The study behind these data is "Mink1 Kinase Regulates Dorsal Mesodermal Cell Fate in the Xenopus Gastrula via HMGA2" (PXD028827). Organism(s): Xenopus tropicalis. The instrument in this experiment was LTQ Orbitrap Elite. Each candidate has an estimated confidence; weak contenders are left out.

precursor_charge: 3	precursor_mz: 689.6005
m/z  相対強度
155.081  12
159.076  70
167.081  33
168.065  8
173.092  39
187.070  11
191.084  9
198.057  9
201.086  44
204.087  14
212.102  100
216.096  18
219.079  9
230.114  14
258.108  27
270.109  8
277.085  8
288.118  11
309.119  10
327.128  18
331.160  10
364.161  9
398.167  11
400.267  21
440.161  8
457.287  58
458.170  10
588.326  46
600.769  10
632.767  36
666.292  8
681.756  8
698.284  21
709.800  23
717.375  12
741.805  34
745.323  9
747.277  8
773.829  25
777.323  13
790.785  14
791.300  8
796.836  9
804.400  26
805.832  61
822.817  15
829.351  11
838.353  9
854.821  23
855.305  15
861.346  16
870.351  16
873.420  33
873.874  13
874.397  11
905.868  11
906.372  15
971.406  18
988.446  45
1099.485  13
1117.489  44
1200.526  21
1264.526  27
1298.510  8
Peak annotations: 400.267 (y3) | 457.287 (y4) | 588.326 (y5) | 717.375 (y6) | 804.400 (y7) | 971.406 (y8) | 681.756 (y11^2) | 747.277 (y12^2) | 790.785 (y13^2) | 854.821 (y15^2) | 159.076 (b2) | 230.114 (b3) | 873.420 (y8-H3PO4) | 988.446 (y9-H3PO4) | 1117.489 (y10-H3PO4) | 1264.526 (y11-H3PO4) | 1298.510 (y11-CH4SO) | 632.767 (y11-H3PO4^2) | 698.284 (y12-H3PO4^2) | 741.805 (y13-H3PO4^2) | 777.323 (y14-H3PO4^2) | 805.832 (y15-H3PO4^2) | 822.817 (y15-CH4SO^2) | 870.351 (y16-H3PO4^2) | 905.868 (y17-H3PO4^2) | 212.102 (b3-H2O) | 398.167 (b5-H2O) | 155.081 (internal GP) | 173.092 (internal AE-CO) | 187.070 (internal EG) | 191.084 (internal SM-CO) | 201.086 (internal AE) | 216.096 (internal GAS) | 219.079 (internal SM) | 258.108 (internal AEG) | 270.109 (internal SAE-H2O) | 277.085 (internal M[Oxidation]E) | 288.118 (internal SAE) | 906.372 (y17-H3PO4^2+i)
Match: ASAEGASMM[Oxidation]EDS[Phospho]SEMGPRK
Confidence in the match: 90%
Could also be: ASAEGASMM[Oxidation]EDSS[Phospho]EMGPRK, 5%
Same sequence; the site is what is uncertain.
PTMs: oxidation on M9 and phosphorylation on S12
Molecular formula: C76H128N23O36PS3
Calculated mass: 2065.7792 Da
Mass error: +0.2 ppm
Bonds covered: 12 of 18
Observed mass: 2065.780 Da
Order not shown by the fragments: A1-S2, G5-A6, M9-D11, P17-K19